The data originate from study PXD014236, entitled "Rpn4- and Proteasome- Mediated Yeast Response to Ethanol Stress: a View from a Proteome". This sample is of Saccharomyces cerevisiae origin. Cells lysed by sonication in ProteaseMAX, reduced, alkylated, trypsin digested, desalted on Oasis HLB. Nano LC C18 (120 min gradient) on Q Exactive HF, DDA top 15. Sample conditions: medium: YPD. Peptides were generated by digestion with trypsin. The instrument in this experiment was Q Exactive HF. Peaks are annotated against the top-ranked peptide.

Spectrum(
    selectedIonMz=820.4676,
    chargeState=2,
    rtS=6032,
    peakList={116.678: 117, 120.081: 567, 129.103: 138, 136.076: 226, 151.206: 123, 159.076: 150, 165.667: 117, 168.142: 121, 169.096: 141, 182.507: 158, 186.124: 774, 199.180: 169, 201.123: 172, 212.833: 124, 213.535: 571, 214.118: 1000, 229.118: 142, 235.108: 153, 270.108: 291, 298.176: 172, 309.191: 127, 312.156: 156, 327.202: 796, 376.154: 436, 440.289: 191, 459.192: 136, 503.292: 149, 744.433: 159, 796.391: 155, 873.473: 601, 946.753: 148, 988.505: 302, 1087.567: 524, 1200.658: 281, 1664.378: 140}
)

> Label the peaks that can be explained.
  159.076 TG internal
  186.124 a2
  214.118 b2
  309.191 b3-H2O
  327.202 b3
  440.289 b4
  503.292 y5
  744.433 y7
  873.473 y8
  988.505 y9
  1087.567 y10
  1200.658 y11

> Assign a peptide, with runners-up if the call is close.
NVLLIVDEIQTGIGR - very high, 99%

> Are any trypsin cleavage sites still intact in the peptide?
Count: 0.